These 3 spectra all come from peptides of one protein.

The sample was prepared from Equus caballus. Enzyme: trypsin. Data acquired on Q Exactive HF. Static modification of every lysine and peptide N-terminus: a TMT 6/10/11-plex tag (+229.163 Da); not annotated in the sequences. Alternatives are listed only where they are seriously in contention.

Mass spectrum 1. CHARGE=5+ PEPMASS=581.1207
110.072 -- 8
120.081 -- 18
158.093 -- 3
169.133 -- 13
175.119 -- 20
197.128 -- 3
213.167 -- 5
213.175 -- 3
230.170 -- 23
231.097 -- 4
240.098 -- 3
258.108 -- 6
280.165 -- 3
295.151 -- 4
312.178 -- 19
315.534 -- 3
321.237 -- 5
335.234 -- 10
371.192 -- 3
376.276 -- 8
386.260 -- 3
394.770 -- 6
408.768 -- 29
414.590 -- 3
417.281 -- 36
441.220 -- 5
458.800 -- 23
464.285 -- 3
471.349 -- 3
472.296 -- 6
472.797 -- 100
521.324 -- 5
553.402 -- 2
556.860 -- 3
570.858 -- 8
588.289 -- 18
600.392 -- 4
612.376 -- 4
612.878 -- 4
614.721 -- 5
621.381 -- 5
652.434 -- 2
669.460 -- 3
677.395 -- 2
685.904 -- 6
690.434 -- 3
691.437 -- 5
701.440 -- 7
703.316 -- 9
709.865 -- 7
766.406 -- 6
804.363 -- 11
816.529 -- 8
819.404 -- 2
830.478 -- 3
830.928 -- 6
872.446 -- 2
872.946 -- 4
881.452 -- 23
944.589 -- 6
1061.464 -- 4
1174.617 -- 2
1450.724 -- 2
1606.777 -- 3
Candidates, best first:
1) RALVFQPVTELKEQTDFEHR (very strong)
Peak assignments: 110.072 [immonium H] | 120.081 [immonium F] | 158.093 [y1-NH3] | 169.133 [PV-CO internal] | 175.119 [y1] | 197.128 [PV internal] | 230.170 [intact tag] | 231.097 [TE internal] | 240.098 [EQ-H2O internal] | 258.108 [EQ internal] | 295.151 [y2-NH3] | 312.178 [y2] | 335.234 [b4(2+)] | 408.768 [b5(2+)] | 441.220 [y3] | 464.285 [b6-NH3(2+)] | 471.349 [LK internal] | 472.797 [b6(2+)] | 521.324 [b7(2+)] | 570.858 [b8(2+)] | 588.289 [y4] | 600.392 [ELK internal] | 612.376 [b9-H2O(2+)] | 612.878 [b9-H2O(2+)+i] | 621.381 [b9(2+)] | 652.434 [b4-NH3] | 669.460 [b4] | 677.395 [b10-NH3(2+)] | 685.904 [b10(2+)] | 701.440 [TELK internal] | 703.316 [y5] | 709.865 [y9(2+)] | 766.406 [y10(2+)] | 804.363 [y6] | 816.529 [b5] | 830.928 [y11(2+)] | 872.446 [y12-H2O(2+)] | 872.946 [y12-NH3(2+)] | 881.452 [y12(2+)] | 944.589 [b6] | 1061.464 [y8]

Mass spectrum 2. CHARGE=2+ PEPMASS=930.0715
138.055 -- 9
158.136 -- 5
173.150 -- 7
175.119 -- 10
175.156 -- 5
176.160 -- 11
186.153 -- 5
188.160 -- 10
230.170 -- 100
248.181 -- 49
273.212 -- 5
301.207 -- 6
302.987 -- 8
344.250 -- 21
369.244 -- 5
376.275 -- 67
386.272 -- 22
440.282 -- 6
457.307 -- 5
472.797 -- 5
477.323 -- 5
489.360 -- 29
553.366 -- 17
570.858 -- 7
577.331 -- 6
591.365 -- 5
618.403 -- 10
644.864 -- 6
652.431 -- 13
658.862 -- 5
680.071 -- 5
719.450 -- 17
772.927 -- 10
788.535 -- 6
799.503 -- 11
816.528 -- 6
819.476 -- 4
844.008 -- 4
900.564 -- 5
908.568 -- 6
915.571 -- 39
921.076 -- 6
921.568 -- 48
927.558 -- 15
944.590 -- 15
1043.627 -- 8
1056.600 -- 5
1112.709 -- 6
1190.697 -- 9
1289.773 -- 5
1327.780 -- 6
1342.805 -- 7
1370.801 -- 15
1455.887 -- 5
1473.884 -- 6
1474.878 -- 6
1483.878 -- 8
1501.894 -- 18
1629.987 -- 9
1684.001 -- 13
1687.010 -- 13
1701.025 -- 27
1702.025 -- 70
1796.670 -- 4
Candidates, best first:
1) RALVFQPVTELK (very strong)
Peak assignments: 230.170 [intact tag] | 376.275 [y1] | 386.272 [b1] | 440.282 [b2-NH3] | 457.307 [b2] | 472.797 [b6(2+)] | 489.360 [y2] | 553.366 [b3-NH3] | 570.858 [b8(2+)] | 618.403 [y3] | 652.431 [b4-NH3] | 719.450 [y4] | 788.535 [a5] | 799.503 [b5-NH3] | 816.528 [b5] | 915.571 [y6] | 921.076 [precursor-H2O(2+)] | 921.568 [precursor-NH3(2+)] | 927.558 [b6-NH3] | 944.590 [b6] | 1043.627 [y7] | 1190.697 [y8] | 1289.773 [y9] | 1342.805 [a10] | 1370.801 [b10] | 1455.887 [y11-H2O] | 1473.884 [y11] | 1474.878 [y11+i] | 1483.878 [b11]

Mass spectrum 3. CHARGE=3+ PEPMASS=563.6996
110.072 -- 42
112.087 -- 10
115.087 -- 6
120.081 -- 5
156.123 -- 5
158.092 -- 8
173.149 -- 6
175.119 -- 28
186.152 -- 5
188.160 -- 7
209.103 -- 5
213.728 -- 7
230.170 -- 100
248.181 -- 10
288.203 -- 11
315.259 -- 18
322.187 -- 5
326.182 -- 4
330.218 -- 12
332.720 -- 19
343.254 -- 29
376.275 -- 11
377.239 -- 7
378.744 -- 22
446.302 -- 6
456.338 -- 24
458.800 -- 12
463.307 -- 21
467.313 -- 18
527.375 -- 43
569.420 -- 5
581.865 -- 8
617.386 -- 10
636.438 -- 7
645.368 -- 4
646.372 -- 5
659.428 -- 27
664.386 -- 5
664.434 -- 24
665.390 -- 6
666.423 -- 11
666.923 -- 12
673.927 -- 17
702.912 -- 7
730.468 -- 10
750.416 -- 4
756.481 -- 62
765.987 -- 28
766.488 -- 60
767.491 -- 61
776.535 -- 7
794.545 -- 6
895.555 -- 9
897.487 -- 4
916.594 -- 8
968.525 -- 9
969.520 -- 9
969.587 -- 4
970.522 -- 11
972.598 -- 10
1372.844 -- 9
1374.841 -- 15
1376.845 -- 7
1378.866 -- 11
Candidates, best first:
1) LLAHIRPPVSK (very strong)
Peak assignments: 110.072 [immonium H] | 112.087 [immonium R-NH3] | 209.103 [AH internal] | 230.170 [intact tag] | 315.259 [a1] | 322.187 [LAH internal] | 330.218 [y4(2+)] | 332.720 [b4(2+)] | 343.254 [b1] | 376.275 [y1] | 378.744 [y5(2+)] | 456.338 [b2] | 458.800 [b6-NH3(2+)] | 463.307 [y2] | 467.313 [b6(2+)] | 527.375 [b3] | 581.865 [y8(2+)] | 617.386 [y9(2+)] | 636.438 [a4] | 659.428 [y4] | 664.434 [b4] | 673.927 [y10(2+)] | 756.481 [y5] | 895.555 [y6-NH3] | 916.594 [b6-NH3]

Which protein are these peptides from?
ATP-dependent 6-phosphofructokinase, muscle type (PFKM, Q867C9).

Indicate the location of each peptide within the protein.
LLAHIRPPVSK (387-397), RALVFQPVTELK (716-727), RALVFQPVTELKEQTDFEHR (716-735).

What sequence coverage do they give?
31 of 780 residues; coverage 4%.